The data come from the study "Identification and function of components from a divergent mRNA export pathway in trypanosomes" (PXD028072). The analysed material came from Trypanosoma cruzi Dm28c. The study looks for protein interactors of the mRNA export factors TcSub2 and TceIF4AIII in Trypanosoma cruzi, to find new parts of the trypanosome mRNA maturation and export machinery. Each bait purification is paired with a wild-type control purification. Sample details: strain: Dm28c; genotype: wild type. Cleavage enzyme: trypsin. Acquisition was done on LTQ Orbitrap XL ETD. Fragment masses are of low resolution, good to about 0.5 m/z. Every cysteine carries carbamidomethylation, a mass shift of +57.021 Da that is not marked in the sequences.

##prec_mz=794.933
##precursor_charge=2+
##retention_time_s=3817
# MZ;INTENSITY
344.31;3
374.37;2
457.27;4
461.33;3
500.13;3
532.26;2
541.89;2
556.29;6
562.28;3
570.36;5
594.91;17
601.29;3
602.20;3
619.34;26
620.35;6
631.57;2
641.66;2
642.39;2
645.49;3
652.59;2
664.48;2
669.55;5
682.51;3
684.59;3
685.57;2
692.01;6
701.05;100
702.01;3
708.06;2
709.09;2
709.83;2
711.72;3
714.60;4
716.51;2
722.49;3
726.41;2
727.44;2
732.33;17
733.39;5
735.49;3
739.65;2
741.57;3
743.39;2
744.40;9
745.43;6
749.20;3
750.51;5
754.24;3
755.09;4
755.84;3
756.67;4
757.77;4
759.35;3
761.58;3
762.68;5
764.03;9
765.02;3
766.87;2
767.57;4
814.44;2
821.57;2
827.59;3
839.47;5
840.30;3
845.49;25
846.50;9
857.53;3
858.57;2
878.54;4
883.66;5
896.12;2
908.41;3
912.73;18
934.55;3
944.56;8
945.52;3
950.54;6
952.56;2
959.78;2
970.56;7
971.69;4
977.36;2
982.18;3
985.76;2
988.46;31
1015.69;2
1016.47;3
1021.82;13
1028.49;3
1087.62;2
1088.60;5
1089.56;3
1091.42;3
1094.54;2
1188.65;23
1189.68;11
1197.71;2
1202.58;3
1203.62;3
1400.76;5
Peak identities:
- y_4, 374.37
- y_5, 461.33
- y_6, 562.28
- y_12++, 594.91
- y_7-H2O, 601.29
- y_7, 619.34
- y_7 isotope, 620.35
- y_14++, 701.05
- b_7-H2O, 726.41
- y_8, 732.33
- y_8 isotope, 733.39
- b_7 or y_15++, 744.40
- b_8-H2O, 839.47
- b_8-H2O isotope, 840.30
- y_9, 845.49
- y_9 isotope, 846.50
- b_8, 857.53
- y_10, 944.56
- y_10 isotope, 945.52
- b_9-H2O, 952.56
- b_9, 970.56
- b_9 isotope, 971.69
- y_12, 1188.65
- y_12 isotope, 1189.68
- y_14, 1400.76
Plausible peptides:
1. TSPDPFVLIGTSGIGK - confident, 99%
PTMs: none | Molecular formula: C72H117N17O23 | Matched intensity: 51% | Taxon: Trypanosoma cruzi | Measured neutral mass: 1587.851 Da | Residues whose order the peaks leave open: T1-S2, P3-D4, P5-F6, G13-K16